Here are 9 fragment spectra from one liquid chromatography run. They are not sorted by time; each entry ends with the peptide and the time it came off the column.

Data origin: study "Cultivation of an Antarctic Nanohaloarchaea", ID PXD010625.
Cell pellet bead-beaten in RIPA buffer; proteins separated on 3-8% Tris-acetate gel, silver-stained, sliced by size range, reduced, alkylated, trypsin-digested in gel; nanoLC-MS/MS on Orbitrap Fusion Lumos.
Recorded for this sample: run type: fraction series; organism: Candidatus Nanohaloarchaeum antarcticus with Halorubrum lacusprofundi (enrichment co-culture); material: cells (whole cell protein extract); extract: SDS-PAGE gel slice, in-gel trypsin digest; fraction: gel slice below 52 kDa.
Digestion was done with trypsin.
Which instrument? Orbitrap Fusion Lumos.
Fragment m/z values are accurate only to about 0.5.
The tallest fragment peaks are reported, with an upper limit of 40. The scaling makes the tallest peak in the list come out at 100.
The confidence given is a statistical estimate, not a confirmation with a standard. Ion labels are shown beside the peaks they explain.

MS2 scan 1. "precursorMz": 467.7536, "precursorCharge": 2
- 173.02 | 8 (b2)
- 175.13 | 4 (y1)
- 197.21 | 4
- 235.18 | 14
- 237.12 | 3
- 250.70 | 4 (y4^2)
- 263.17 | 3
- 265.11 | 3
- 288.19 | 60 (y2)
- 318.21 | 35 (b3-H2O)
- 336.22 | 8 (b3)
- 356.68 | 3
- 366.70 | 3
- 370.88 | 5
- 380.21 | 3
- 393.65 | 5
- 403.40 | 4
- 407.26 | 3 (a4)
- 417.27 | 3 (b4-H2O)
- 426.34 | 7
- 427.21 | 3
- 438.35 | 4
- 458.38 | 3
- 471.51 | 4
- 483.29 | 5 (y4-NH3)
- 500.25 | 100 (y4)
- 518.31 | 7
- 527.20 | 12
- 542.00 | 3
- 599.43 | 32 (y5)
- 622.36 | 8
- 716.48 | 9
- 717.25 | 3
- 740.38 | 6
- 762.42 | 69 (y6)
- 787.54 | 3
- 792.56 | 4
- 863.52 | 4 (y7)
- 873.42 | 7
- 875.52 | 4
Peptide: ATYVPDIR
Probability: 0.95
tR = 28.5 min

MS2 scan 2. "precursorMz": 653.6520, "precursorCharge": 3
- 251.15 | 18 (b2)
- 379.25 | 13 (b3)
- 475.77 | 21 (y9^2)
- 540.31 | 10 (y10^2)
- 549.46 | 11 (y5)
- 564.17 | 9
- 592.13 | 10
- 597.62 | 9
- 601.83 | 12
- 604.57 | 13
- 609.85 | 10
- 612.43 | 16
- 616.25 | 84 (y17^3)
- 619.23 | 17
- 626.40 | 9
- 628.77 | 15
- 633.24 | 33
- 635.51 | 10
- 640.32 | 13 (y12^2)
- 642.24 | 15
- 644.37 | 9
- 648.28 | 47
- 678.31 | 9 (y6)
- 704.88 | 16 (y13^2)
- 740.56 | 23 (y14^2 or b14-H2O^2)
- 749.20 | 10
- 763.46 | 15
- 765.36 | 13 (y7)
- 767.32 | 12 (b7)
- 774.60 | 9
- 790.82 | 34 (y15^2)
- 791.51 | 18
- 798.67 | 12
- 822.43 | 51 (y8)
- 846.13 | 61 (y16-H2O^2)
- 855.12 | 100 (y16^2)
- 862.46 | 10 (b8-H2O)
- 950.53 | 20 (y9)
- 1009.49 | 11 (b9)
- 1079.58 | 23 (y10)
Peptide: IHQTAESIEKGSESASER
Probability: 0.99
tR = 21.5 min

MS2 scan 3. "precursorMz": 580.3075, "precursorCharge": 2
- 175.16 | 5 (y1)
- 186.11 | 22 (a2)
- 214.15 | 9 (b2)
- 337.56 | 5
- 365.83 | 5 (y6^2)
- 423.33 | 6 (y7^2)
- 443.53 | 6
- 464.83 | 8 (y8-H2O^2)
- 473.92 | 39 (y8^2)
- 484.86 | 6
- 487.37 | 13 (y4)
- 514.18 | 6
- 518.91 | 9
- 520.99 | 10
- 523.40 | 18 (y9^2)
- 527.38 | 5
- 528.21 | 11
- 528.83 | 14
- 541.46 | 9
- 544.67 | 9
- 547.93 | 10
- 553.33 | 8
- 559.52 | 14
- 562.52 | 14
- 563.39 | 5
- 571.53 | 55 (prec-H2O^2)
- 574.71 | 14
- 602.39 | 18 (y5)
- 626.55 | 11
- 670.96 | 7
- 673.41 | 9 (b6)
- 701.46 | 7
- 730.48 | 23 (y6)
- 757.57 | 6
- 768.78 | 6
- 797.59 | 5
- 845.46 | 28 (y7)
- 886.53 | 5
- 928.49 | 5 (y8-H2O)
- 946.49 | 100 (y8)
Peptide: NVTDKDQALR
Probability: 0.99
tR = 21.0 min

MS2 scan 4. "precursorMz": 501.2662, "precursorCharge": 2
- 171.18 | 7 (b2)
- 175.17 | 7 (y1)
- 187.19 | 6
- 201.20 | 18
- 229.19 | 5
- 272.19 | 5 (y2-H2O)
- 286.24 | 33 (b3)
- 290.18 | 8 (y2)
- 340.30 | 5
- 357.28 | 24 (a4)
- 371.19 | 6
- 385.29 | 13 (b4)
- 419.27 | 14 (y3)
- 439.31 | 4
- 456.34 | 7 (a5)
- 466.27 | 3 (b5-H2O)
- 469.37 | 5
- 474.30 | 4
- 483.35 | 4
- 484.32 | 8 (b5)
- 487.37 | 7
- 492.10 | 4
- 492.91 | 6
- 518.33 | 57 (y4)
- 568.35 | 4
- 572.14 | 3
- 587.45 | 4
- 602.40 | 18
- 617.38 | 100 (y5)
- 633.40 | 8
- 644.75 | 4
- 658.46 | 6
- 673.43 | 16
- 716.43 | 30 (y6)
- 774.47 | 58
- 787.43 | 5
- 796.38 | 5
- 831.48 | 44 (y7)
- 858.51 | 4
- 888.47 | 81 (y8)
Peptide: LGDVVVEDR
Probability: 0.99
tR = 26.2 min

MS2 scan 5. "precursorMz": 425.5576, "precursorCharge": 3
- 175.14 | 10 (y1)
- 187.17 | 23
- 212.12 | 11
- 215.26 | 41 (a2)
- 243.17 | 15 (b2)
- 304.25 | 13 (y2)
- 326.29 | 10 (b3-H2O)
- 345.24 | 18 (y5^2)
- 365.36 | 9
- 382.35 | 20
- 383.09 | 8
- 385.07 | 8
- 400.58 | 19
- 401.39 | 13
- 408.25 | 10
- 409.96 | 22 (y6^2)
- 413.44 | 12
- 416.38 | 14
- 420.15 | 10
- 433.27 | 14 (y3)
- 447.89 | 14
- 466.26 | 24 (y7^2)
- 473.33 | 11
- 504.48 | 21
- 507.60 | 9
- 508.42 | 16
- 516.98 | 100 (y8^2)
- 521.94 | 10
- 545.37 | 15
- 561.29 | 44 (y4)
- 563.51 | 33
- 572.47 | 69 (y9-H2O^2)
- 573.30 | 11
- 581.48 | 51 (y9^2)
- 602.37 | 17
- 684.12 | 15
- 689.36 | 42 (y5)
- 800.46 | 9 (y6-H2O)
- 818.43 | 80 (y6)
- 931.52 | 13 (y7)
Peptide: LETLEKQEER
Probability: 0.99
tR = 22.1 min

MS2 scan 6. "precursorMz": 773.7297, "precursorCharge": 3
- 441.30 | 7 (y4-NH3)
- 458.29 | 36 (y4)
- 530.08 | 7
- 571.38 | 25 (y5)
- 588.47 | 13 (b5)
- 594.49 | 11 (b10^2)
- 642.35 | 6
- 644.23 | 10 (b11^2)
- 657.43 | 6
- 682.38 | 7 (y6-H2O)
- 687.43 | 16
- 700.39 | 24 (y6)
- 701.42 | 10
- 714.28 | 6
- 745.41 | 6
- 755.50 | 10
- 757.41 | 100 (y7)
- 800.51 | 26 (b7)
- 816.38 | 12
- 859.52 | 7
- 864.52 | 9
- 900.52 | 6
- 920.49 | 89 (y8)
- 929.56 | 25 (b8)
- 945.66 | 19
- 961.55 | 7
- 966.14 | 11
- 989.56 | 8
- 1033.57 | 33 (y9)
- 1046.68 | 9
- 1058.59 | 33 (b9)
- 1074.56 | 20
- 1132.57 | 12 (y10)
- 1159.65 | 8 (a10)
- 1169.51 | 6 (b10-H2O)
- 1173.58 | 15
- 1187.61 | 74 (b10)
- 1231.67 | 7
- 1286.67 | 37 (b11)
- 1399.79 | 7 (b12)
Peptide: IPVYDLVEEEVLYGELPADR
Probability: 0.99
tR = 42.4 min

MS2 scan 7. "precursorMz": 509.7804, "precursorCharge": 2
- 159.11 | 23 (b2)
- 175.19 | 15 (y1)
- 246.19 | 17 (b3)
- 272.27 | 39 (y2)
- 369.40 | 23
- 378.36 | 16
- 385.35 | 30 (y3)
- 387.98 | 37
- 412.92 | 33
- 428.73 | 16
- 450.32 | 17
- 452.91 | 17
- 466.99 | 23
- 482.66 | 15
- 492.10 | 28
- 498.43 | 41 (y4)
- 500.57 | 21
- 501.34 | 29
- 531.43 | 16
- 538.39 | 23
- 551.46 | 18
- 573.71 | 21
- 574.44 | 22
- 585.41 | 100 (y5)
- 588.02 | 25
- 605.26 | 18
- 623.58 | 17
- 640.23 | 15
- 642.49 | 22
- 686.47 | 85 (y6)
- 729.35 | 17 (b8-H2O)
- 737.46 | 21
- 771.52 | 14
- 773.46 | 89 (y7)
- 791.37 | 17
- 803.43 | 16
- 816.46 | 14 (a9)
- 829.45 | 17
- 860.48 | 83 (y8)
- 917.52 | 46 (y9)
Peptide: TGSSTSLIPR
Probability: 0.99
tR = 27.2 min

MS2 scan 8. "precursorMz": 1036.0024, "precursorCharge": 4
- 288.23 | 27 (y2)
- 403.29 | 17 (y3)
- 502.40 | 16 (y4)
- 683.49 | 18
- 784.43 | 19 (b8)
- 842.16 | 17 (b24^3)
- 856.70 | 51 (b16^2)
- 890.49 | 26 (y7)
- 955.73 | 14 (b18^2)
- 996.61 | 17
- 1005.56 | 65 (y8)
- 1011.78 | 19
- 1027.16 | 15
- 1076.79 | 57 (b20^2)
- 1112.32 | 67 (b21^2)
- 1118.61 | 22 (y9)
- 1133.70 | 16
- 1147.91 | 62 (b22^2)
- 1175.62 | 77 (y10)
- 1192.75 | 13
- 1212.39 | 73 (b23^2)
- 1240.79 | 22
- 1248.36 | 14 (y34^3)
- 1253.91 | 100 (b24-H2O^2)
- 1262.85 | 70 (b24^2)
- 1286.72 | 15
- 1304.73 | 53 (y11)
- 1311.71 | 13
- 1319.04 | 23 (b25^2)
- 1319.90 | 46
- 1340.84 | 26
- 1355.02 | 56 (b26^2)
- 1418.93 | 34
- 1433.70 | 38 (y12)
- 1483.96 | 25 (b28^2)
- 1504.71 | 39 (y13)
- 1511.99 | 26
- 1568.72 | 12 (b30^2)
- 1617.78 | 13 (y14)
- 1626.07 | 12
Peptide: REGGDVAVFTYGAMTRPTLEAAETLAEEGIDC[Carbamidomethyl]EVVDLR
Probability: 0.99
tR = 41.9 min

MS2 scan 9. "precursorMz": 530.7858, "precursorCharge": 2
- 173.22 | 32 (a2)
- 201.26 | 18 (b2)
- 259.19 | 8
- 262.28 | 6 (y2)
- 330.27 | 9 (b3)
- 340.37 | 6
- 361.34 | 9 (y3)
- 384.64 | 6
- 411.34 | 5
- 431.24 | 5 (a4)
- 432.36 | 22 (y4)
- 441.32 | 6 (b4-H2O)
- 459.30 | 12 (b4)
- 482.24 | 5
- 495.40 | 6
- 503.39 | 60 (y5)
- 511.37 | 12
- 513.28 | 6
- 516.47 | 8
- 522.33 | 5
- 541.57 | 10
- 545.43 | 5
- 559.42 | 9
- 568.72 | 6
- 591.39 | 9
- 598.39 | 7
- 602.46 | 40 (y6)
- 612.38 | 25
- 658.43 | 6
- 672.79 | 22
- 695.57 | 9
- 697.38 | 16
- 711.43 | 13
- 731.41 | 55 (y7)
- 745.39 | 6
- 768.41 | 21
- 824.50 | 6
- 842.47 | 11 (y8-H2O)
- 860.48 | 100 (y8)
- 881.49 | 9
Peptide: SLEEVAAVSR
Probability: 0.99
tR = 27.2 min